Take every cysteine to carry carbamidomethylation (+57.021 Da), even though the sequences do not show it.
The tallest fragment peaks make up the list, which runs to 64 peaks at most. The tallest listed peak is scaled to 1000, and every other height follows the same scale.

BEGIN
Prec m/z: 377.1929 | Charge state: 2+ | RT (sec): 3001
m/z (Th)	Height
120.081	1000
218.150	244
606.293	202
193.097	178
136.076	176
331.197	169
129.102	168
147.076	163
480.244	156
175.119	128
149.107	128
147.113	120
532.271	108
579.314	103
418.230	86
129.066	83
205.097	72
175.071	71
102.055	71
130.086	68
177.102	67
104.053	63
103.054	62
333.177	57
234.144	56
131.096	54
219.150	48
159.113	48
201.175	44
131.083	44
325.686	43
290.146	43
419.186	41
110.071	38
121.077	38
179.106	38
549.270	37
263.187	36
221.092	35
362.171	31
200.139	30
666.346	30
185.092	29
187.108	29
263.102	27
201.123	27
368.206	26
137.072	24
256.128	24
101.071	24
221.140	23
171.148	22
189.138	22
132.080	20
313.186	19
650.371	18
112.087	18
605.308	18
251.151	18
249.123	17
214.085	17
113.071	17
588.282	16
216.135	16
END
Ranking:
* SSVFDAK: firm
PTMs: none; Precursor error: +1.0 ppm; Intensity explained: 48%; Backbone bonds with an ion: 6 of 6; Precursor neutral mass: 752.371 Da; Order not fixed by the main ion series: none
Assigned peaks:
- 120.081: F immonium
- 129.102: y1-H2O
- 130.086: y1-NH3
- 147.076: a2
- 147.113: y1
- 159.113: internal SV-CO
- 175.071: b2
- 187.108: internal SV
- 200.139: y2-H2O
- 201.123: y2-NH3
- 218.150: y2
- 256.128: b3-H2O
- 263.102: internal FD
- 333.177: y3
- 362.171: internal VFD
- 480.244: y4
- 579.314: y5
- 666.346: y6
Probably co-isolated: FGMSPSK, 2+, precursor 377.18. Ions: b2 205.097, y2 234.144, y3 331.197, y4 418.230, y5 549.270, y6 606.293

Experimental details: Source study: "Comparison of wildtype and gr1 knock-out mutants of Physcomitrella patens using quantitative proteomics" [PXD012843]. organism=Physcomitrium patens. Recorded for this sample: material: protonema; treatment: high light; time: 1 h; mixed genotypes: wild type background (plastid roGFP2 sensor line) and gr1 knockout. Protease for the digest: trypsin. The instrument was Q Exactive, and the fragmentation method was HCD.